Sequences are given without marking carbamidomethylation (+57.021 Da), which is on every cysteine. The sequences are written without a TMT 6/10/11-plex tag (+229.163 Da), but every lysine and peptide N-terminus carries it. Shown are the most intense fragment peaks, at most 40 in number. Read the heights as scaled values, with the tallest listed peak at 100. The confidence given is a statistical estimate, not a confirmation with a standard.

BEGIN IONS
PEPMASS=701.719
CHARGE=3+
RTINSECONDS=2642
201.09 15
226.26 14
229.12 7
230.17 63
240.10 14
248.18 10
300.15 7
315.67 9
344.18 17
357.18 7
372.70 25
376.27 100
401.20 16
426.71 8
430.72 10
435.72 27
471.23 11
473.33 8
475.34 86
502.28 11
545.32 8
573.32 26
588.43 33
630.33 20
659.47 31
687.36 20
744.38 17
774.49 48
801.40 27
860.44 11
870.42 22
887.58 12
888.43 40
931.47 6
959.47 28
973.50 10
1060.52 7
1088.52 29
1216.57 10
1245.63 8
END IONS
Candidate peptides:
#1 AGSGAGGGGSAEQLDALVK [99%]
Chemical formula: C83[13C]8H153N23[15N]2O31
Intensity explained: 73%
Backbone bonds with an ion: 14 of 18
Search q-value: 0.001
Protein: Glutaredoxin-related protein 5, mitochondrial (GLRX5, Q86SX6)
Protein positions: 32-50
Precursor neutral mass: 2102.135 Da
Stretches of unproven order: A1-G4, S10-A11
Peaks accounted for:
376.27  y1
475.34  y2
588.43  y3
659.47  y4
774.49  y5
887.58  y6
502.28  b4
573.32  b5
630.33  b6
687.36  b7
744.38  b8
801.40  b9
959.47  b11
1088.52  b12
1216.57  b13
870.42  b10-H2O
545.32  a5
931.47  a11
1060.52  a12
201.09  internal AE
229.12  internal LD
300.15  internal LDA
357.18  internal QLD
230.17  whole tag

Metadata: The biological material was derived from Homo sapiens. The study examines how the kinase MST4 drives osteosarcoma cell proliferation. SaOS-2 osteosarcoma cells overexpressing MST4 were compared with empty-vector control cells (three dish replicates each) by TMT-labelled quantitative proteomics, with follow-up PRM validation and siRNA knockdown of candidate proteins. The sample: strain: SaOS-2; material: osteosarcoma cells; tmt mix: MST4 overexpression and empty vector control, three replicates each. Peptides were generated by digestion with trypsin. Precursors were fragmented using HCD; instrument: Orbitrap Fusion.